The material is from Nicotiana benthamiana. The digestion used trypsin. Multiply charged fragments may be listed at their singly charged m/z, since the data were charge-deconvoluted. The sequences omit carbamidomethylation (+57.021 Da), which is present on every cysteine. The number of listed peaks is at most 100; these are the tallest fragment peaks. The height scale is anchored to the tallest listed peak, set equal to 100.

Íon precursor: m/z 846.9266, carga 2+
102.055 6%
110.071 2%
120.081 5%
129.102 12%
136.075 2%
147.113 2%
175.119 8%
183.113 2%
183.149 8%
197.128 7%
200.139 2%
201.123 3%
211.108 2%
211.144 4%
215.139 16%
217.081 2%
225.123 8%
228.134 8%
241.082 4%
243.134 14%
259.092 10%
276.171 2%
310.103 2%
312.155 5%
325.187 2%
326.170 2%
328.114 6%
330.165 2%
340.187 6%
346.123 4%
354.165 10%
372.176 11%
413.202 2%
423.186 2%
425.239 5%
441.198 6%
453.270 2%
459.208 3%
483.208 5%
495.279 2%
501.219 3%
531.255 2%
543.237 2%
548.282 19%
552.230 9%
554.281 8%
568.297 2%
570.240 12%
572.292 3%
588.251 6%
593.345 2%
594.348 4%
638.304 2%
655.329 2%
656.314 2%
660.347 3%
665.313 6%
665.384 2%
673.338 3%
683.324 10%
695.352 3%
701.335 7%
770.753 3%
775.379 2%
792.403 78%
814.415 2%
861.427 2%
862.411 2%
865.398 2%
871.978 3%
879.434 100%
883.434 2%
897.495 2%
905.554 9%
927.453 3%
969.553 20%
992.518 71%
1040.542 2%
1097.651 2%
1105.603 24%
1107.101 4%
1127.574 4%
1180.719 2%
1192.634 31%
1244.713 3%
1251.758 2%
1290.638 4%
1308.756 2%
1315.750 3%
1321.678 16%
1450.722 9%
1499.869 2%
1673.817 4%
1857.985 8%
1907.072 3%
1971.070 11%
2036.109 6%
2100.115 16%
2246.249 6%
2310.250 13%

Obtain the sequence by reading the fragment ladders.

A neutral mass of 1691.839 Da follows from the precursor at m/z 846.9266 with charge 2+.

Here is the y series, read from the C-terminus and starting from water plus a proton (19.018):
y1 175.119: +156.101 = R
y(n) 548.282: +373.163 = an unread stretch
y(n) 695.352: +147.070 = F
y(n) 792.403: +97.051 = P
y(n) 879.434: +87.031 = S
y(n) 992.518: +113.084 = L/I
y(n) 1105.603: +113.085 = L/I
y(n) 1192.634: +87.031 = S
y(n) 1321.678: +129.044 = E
y(n) 1450.722: +129.044 = E
Between the last y ion and the whole peptide (MH+): 242.12 = a gap consistent with E + L/I, or K + N

b ladder, read from the N-terminal end, beginning with a proton (1.007):
b2 243.134: +242.127 = a gap consistent with E + L/I, or K + N
b3 372.176: +129.042 = E
b4 501.219: +129.043 = E
b5 588.251: +87.032 = S
b6 701.335: +113.084 = L/I
b7 814.415: +113.080 = L/I

That gives <gap 242.127>EESLLSPF<gap 373.163>R; these steps do not settle the rest. L = Leu or Ile.

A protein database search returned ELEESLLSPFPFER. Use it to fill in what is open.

- EL: calculated 242.127, observed 242.127
- PFE: calculated 373.164, observed 373.163
Whole peptide: calculated 1691.841 Da, measured 1691.839.

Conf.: 99%
Interpreted peaks: y1 at 175.119; y4 at 548.282; y5 at 695.352; y6 at 792.403; y7 at 879.434; y8 at 992.518; y9 at 1105.603; y10 at 1192.634; y11 at 1321.678; y12 at 1450.722; b2 at 243.134; b3 at 372.176; b4 at 501.219; b5 at 588.251; b6 at 701.335; b7 at 814.415; y4-17 at 531.255; y6-17 at 775.379; y7-18 at 861.427; y7-17 at 862.411; b2-18 at 225.123; b3-18 at 354.165; b4-18 at 483.208; b5-18 at 570.240; b6-18 at 683.324; b8-18 at 883.434; a1 at 102.055; a2 at 215.139; a6 at 673.338; internal-SL-18 at 183.113; internal-SL at 201.123; internal-ES at 217.081; internal-EE-18 at 241.082; internal-EE at 259.092; internal-ESL-18 at 312.155; internal-EES-18 at 328.114; internal-ESL at 330.165; internal-EES at 346.123; internal-LEES at 459.208; immonium F at 120.081